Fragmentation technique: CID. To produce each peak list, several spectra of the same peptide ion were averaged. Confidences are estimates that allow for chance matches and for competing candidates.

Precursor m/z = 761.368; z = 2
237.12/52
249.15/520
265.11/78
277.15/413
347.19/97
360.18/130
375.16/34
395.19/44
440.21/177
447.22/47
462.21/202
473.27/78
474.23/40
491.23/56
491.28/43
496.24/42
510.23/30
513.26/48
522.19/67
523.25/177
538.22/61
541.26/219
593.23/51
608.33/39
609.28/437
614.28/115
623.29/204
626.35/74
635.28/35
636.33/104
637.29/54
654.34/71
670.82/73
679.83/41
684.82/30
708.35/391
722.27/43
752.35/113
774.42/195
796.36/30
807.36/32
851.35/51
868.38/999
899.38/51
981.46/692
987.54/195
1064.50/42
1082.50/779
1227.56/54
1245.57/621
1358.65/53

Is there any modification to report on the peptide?
Yes, report carbamidomethylation on C6.

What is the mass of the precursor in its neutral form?
1520.721 Da, where the mass equals 2 times (m/z − 1.00728).

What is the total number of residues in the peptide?
The peptide is 12 residues long.

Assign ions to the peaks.
y3 (347.19); y4 (462.21); y5 (609.28); y6 (708.35); y7 (868.38); y8 (981.46); y8^2 (491.23); y9 (1082.50); y10 (1245.57); y10^2 (623.29); y11 (1358.65); y11^2 (679.83); b2 (277.15); b3 (440.21); b4 (541.26); b5 (654.34); y7-NH3 (851.35); y9-H2O (1064.50); y10-H2O (1227.56); y10-H2O^2 (614.28); y11-H2O^2 (670.82); b4-H2O (523.25); b5-H2O (636.33); b6-H2O (796.36); a2 (249.15); a4 (513.26); a5 (626.35); prec-H2O^2 (752.35); int(YT-CO) (237.12); int(YT) (265.11); int(TLC[+57.0215]) (375.16); int(TLC[+57.0215]V) (474.23); int(LYTL) (491.28); int(C[+57.0215]VFD) (522.19); int(YTLC[+57.0215]) (538.22)

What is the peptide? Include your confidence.
1) YLYTLC[+57.0215]VFDAEK 0.99

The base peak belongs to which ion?
Assignment for m/z 868.38: y7, i.e. the last 7 residues (CVFDAEK), charge 1+.

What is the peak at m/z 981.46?
The peak at m/z 981.46 comes from y8, that is, the last 8 residues (LCVFDAEK), charge 1+.

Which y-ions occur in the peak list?
y3, y4, y5, y6, y7, y8, y9, y10 and y11.